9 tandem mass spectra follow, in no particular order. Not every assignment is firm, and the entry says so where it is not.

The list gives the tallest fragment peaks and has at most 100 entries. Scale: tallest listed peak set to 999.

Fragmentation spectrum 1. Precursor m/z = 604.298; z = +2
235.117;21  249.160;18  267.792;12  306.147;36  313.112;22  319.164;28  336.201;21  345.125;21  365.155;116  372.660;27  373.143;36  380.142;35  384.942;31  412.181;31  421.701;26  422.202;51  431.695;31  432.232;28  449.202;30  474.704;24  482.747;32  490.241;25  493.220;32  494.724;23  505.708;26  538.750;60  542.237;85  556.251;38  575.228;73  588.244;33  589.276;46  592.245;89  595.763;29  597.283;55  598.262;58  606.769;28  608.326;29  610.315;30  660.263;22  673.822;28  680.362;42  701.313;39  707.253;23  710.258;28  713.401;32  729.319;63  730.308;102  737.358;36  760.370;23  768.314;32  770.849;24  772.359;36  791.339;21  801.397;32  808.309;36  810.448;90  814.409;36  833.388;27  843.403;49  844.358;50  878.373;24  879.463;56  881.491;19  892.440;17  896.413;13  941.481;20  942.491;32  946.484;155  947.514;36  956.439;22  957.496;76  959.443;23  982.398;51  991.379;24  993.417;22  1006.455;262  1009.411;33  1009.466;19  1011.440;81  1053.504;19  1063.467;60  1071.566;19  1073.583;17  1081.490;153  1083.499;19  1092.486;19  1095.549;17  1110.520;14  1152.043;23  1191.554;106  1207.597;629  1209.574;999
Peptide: none found

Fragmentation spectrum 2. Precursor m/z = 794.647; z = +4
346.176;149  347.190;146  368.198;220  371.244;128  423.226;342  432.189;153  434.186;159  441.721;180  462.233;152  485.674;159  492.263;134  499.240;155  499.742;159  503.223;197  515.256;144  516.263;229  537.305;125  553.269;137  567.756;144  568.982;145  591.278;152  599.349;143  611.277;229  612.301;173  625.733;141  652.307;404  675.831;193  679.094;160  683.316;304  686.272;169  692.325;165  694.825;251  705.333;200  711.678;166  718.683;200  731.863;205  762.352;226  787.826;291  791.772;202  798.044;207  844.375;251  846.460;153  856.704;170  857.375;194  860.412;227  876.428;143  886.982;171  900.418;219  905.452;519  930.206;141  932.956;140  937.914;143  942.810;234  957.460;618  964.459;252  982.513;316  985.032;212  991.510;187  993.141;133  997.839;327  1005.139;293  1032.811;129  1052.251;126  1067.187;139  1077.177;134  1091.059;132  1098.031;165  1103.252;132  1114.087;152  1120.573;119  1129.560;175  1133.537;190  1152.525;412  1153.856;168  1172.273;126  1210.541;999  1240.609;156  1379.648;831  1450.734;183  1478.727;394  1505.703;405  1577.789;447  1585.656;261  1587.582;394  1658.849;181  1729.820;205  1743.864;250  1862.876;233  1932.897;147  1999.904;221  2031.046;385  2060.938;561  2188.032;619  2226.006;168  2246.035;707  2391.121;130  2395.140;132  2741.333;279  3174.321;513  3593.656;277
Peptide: no reliable match

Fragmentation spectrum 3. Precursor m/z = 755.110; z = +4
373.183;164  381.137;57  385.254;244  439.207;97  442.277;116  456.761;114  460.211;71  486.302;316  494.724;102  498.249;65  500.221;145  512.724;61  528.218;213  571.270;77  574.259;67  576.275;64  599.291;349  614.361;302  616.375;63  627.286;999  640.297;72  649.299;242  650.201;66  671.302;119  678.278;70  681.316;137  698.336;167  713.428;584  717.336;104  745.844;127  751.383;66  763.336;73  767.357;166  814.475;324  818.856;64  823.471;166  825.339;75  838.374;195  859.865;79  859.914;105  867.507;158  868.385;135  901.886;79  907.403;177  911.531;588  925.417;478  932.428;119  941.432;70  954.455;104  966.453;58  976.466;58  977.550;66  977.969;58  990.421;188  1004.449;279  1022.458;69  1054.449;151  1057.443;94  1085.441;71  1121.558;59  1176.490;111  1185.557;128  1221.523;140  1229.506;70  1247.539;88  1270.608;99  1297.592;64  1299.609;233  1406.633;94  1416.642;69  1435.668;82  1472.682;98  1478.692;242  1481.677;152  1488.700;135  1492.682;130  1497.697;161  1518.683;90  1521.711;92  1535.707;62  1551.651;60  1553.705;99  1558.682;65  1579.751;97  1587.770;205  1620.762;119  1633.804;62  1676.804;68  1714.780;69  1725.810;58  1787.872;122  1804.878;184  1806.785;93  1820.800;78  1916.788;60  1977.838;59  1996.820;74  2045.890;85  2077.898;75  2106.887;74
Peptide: none found

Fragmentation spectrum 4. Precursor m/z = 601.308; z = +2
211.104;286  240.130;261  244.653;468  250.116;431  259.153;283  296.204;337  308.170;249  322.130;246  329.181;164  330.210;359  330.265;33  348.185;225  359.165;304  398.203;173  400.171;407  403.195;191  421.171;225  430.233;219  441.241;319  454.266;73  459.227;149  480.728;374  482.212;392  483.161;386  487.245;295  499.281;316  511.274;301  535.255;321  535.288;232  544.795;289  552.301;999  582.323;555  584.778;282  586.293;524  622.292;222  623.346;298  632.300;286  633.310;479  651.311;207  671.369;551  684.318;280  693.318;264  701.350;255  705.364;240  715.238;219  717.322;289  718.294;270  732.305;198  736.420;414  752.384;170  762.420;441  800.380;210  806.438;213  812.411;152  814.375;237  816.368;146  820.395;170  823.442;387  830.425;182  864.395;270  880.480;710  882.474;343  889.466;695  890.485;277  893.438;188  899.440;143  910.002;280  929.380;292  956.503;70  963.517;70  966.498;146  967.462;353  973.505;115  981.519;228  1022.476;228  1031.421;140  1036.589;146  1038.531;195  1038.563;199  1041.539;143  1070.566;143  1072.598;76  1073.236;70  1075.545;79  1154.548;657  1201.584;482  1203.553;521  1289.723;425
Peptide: no reliable match

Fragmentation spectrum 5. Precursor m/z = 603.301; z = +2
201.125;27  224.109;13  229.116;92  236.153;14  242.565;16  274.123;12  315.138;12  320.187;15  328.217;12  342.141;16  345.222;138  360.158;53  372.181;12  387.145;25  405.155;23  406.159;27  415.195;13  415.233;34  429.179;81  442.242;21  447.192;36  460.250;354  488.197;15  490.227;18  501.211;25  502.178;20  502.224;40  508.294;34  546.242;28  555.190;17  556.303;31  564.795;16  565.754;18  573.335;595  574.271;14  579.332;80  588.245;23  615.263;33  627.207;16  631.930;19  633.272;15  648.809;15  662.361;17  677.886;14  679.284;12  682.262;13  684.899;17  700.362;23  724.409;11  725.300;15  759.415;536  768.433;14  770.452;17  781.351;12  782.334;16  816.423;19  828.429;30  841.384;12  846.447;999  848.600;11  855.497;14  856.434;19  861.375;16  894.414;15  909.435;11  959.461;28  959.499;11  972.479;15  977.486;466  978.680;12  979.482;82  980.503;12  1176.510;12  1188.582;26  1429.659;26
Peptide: none found

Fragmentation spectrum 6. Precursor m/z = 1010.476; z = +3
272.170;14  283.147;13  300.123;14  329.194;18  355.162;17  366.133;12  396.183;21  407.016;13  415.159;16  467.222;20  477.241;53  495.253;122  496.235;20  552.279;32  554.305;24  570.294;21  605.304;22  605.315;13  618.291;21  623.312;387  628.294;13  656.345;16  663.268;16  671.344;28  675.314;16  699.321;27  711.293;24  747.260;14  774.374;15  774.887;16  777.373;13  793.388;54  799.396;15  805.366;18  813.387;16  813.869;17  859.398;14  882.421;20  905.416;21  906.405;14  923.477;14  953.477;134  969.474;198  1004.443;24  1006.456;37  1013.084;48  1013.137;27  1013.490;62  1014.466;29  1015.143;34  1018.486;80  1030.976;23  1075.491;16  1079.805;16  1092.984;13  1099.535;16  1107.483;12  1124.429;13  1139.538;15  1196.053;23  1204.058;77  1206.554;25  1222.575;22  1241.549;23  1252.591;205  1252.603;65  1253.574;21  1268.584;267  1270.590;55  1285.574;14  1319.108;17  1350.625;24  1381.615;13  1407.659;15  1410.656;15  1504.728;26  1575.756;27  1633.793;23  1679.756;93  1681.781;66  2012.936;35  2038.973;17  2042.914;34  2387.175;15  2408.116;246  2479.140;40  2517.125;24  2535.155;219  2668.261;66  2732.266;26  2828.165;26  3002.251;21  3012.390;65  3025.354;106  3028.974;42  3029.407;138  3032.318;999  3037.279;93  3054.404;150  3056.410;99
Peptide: not identified

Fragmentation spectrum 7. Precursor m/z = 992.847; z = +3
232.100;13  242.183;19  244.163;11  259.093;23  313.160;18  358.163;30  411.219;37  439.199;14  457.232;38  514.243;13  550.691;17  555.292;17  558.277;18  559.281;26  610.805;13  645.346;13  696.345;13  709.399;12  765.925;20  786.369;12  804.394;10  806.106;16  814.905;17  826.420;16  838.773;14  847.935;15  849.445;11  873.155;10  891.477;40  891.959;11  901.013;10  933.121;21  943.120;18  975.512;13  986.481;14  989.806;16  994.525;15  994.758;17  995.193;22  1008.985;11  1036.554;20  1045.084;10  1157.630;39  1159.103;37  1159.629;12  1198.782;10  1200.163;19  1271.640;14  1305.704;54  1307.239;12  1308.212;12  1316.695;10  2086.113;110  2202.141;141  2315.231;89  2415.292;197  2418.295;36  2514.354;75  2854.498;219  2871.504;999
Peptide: unassigned

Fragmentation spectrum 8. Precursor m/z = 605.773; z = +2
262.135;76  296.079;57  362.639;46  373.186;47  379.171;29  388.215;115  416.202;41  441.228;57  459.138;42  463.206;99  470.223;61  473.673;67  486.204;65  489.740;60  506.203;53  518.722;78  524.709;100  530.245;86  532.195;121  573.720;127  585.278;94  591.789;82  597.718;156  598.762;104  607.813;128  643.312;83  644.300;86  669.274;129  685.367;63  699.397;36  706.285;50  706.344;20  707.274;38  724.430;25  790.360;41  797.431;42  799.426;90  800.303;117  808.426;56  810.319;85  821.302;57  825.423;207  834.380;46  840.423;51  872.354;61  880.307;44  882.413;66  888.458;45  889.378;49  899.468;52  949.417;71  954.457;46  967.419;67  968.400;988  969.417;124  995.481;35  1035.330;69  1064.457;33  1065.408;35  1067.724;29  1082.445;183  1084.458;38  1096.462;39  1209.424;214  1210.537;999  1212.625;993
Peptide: not identified

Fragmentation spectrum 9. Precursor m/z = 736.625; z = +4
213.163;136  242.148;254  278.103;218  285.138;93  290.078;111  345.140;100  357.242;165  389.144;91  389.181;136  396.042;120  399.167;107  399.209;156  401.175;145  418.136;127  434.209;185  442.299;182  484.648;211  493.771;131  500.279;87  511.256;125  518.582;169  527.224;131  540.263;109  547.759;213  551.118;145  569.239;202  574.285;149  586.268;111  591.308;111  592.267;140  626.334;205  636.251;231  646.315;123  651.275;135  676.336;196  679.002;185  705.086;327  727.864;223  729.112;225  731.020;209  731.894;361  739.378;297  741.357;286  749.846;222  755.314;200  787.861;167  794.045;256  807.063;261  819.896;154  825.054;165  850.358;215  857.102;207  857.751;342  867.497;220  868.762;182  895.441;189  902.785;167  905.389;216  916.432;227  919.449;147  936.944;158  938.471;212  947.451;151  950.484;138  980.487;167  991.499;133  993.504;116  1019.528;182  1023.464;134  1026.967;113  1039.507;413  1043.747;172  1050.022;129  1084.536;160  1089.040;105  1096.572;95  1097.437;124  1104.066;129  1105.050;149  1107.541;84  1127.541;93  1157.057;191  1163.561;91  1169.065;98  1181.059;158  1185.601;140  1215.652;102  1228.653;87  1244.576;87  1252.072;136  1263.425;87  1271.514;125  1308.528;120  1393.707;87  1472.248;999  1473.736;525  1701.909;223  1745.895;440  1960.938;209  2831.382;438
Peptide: LQFHNVKPEC[Carbamidomethyl]LDAYNKIC[Carbamidomethyl]QEVLPK (confidence 40%)
Peaks accounted for:
y3 357.242
y8++ 493.771
y10 1228.653
y12++ 731.894
y22++++ 676.336
b2 242.148
b6 739.378
b7 867.497
b12++ 741.357
b20++ 1244.576
b18-NH3++ 1107.541

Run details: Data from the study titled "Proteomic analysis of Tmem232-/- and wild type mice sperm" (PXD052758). The biological source of the sample is Mus musculus. Proteins were proteolysed with trypsin. Run on timsTOF Pro. Peaks come from MaxQuant's processed lists, in which most multiply charged fragments are given as 1+.